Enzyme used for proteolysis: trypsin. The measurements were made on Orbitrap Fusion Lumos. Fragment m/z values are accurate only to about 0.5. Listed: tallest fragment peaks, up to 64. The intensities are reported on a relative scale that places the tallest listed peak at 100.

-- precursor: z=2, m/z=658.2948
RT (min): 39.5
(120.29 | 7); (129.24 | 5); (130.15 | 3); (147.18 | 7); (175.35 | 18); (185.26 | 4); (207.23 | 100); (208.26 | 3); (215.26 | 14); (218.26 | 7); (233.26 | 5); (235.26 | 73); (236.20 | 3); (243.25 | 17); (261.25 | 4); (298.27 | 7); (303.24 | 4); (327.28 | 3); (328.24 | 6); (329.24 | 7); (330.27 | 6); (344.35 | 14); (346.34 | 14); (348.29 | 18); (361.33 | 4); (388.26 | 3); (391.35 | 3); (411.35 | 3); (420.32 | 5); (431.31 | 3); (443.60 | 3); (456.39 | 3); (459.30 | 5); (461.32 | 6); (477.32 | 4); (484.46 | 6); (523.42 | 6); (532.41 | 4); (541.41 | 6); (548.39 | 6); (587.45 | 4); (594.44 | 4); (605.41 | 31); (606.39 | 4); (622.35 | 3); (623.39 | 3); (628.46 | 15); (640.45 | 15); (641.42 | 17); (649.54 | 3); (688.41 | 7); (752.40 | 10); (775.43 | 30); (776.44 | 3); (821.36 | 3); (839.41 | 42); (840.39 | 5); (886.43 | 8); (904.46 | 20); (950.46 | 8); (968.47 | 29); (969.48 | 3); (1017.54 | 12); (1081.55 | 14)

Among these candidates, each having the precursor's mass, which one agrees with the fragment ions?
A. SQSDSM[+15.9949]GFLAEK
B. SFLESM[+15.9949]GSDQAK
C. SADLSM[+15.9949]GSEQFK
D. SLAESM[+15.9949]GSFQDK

B - SFLESM[+15.9949]GSDQAK. Matched b and y ions: 3 for A, 17 for B, 2 for C and 1 for D.

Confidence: 99%
Labelled peaks:
207.23 a2
235.26 b2
839.41 y8
605.41 y6
968.47 y9
348.29 b3
1081.55 y10
346.34 y3
752.40 y7
950.46 y9-H2O
218.26 y2
120.29 imm F
147.18 y1
329.24 y3-NH3
328.24 y3-H2O
461.32 y4
541.41 y10(2+)
548.39 y5
420.32 y8(2+)
840.39 y8 iso1
129.24 y1-H2O
459.30 b4-H2O
477.32 b4
303.24 y6(2+)
587.45 y6-H2O
606.39 y6 iso1
969.48 y9 iso1
821.36 y8-H2O